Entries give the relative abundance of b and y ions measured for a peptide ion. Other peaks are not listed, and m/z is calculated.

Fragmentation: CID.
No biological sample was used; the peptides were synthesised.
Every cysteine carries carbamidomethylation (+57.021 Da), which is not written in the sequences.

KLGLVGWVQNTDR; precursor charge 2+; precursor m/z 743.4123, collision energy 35
```
242.186   2 "b2"
284.694   3 "b6++"
290.146   1 "y2"
299.208   2 "b3"
391.194   2 "y3"
412.292   7 "b4"
488.236   2 "y8++"
505.237   7 "y4"
511.360   19 "b5"
537.770   2 "y9++"
568.382   5 "b6"
594.312   2 "y10++"
598.843   3 "b11++"
622.823   15 "y11++"
633.295   18 "y5"
679.365   11 "y12++"
732.363   21 "y6"
754.461   6 "b7"
853.529   11 "b8"
918.443   21 "y7"
975.464   100 "y8"
981.588   4 "b9"
1074.533   48 "y9"
1095.631   2 "b10"
1187.617   6 "y10"
1196.679   1 "b11"
1244.638   31 "y11"
1311.706   15 "b12"
1357.722   11 "y12"
```

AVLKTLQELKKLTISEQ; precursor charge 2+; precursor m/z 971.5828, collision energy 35
```
363.151   3 "y3"
412.292   2 "b4"
476.235   3 "y4"
513.340   4 "b5"
577.283   6 "y5"
626.424   6 "b6"
626.903   2 "b11++"
683.445   7 "b12++"
690.367   3 "y6"
733.969   12 "b13++"
754.482   6 "b7"
765.940   3 "y13++"
790.511   100 "b14++"
818.462   21 "y7"
829.988   7 "y14++"
834.027   22 "b15++"
883.525   10 "b8"
886.530   8 "y15++"
898.548   81 "b16++"
936.064   6 "y16++"
946.557   13 "y8"
996.609   14 "b9"
1059.641   11 "y9"
1124.704   17 "b10"
1188.683   8 "y10"
1252.799   16 "b11"
1316.742   6 "y11"
1365.883   21 "b12"
1429.826   7 "y12"
1466.930   11 "b13"
1530.874   9 "y13"
1580.015   9 "b14"
```

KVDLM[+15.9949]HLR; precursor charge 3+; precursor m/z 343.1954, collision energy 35
```
175.119   7 "y1"
213.135   7 "y3++"
286.652   3 "y4++"
288.203   13 "y2"
302.162   3 "b5++"
343.198   3 "b3"
370.692   1 "b6++"
400.708   40 "y6++"
425.262   25 "y3"
427.234   3 "b7++"
450.242   100 "y7++"
456.282   4 "b4"
572.297   3 "y4"
```

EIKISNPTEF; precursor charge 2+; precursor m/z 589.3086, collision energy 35
```
166.086   3 "y1"
243.134   5 "b2"
295.129   9 "y2"
371.229   3 "b3"
391.724   2 "b7++"
396.177   3 "y3"
442.248   13 "b8++"
468.245   4 "y8++"
484.313   8 "b4"
493.229   100 "y4"
506.769   73 "b9++"
524.787   1 "y9++"
571.345   55 "b5"
607.272   14 "y5"
685.388   38 "b6"
694.304   6 "y6"
807.388   7 "y7"
883.488   12 "b8"
935.483   13 "y8"
1012.531   20 "b9"
```

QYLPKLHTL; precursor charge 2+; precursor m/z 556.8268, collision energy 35
```
233.150   14 "y2"
242.150   9 "y4++"
292.129   25 "b2"
354.724   77 "y6++"
370.208   9 "y3"
372.226   3 "b6++"
405.213   48 "b3"
411.266   8 "y7++"
440.756   15 "b7++"
483.293   19 "y4"
491.279   53 "b8++"
492.797   8 "y8++"
502.266   3 "b4"
611.388   6 "y5"
708.440   100 "y6"
743.445   3 "b6"
821.524   36 "y7"
880.504   13 "b7"
984.588   1 "y8"
```

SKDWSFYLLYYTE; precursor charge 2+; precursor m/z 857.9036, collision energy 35
```
249.108   12 "y2"
376.174   2 "b6++"
412.171   22 "y3"
514.248   3 "b8++"
517.241   6 "b4"
570.790   4 "b9++"
575.235   38 "y4"
604.273   18 "b5"
652.322   7 "b10++"
688.319   32 "y5"
733.853   19 "b11++"
751.341   39 "b6"
784.377   72 "b12++"
801.403   47 "y6"
814.388   33 "y12++"
914.404   48 "b7"
964.466   32 "y7"
1027.488   61 "b8"
1111.535   14 "y8"
1140.572   100 "b9"
1198.567   10 "y9"
1303.636   85 "b10"
1384.646   4 "y10"
1466.699   29 "b11"
1567.747   2 "b12"
```

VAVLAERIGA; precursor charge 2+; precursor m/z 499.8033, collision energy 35
```
147.076   5 "y2"
171.113   15 "b2"
260.160   8 "y3"
270.181   35 "b3"
273.156   1 "y5++"
365.216   8 "y7++"
370.227   18 "b7++"
383.265   51 "b4"
414.751   50 "y8++"
416.262   30 "y4"
426.769   21 "b8++"
450.269   93 "y9++"
454.302   58 "b5"
455.279   58 "b9++"
545.304   60 "y5"
583.345   10 "b6"
616.341   100 "y6"
729.425   64 "y7"
739.446   34 "b7"
828.494   29 "y8"
852.530   46 "b8"
899.531   4 "y9"
909.552   4 "b9"
```

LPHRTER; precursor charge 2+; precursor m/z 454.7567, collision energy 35
```
175.119   51 "y1"
211.144   5 "b2"
281.159   5 "y4++"
303.180   2 "b5++"
304.162   3 "y2"
348.203   3 "b3"
349.688   97 "y5++"
367.701   6 "b6++"
398.215   100 "y6++"
405.209   18 "y3"
504.304   8 "b4"
561.310   14 "y4"
605.352   3 "b5"
698.369   8 "y5"
734.394   71 "b6"
795.422   2 "y6"
```

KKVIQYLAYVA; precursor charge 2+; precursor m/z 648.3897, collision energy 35
```
189.123   1 "y2"
257.197   1 "b2"
352.187   3 "y3"
356.266   2 "b3"
423.224   1 "y4"
437.281   1 "b7++"
469.350   6 "b4"
472.800   2 "b8++"
536.308   2 "y5"
554.332   23 "b9++"
584.342   3 "y10++"
597.408   8 "b5"
603.866   100 "b10++"
699.371   3 "y6"
760.472   5 "b6"
827.430   3 "y7"
873.556   8 "b7"
940.514   2 "y8"
944.593   14 "b8"
1107.656   15 "b9"
1167.677   1 "y10"
```

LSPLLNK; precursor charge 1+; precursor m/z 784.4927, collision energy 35
```
261.156   8 "y2"
298.176   3 "b3"
374.240   10 "y3"
411.260   11 "b4"
487.324   2 "y4"
524.344   21 "b5"
584.377   100 "y5"
638.387   10 "b6"
671.409   5 "y6"
```

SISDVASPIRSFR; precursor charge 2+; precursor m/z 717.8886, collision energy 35
```
288.155   2 "b3"
322.187   3 "y2"
388.232   4 "y6++"
403.182   5 "b4"
409.219   8 "y3"
431.748   8 "y7++"
467.267   8 "y8++"
502.251   6 "b5"
516.801   100 "y9++"
557.299   1 "b11++"
565.320   5 "y4"
573.288   2 "b6"
574.315   9 "y10++"
617.831   10 "y11++"
660.320   2 "b7"
674.373   4 "y12++"
678.405   2 "y5"
757.373   2 "b8"
775.457   6 "y6"
862.489   4 "y7"
933.526   6 "y8"
1026.558   7 "b10"
1113.590   3 "b11"
1234.654   2 "y11"
1260.658   12 "b12"
```

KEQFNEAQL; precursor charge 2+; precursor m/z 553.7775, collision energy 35
```
258.145   4 "b2"
260.160   11 "y2"
267.140   2 "b4++"
324.161   4 "b5++"
331.198   5 "y3"
386.203   4 "b3"
388.682   7 "b6++"
424.201   24 "b7++"
460.240   7 "y4"
488.230   100 "b8++"
533.272   11 "b4"
574.283   4 "y5"
647.315   5 "b5"
721.352   2 "y6"
776.357   15 "b6"
847.394   27 "b7"
975.453   24 "b8"
978.453   2 "y8"
```

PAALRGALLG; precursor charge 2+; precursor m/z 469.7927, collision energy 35
```
169.097   8 "b2"
189.123   13 "y2"
240.134   5 "b3"
255.163   1 "b5++"
302.207   3 "y3"
319.193   12 "b7++"
353.218   2 "b4"
375.735   80 "b8++"
432.277   100 "b9++"
509.319   11 "b5"
566.341   2 "b6"
586.367   7 "y6"
637.378   19 "b7"
699.451   7 "y7"
750.462   79 "b8"
770.488   31 "y8"
841.525   10 "y9"
```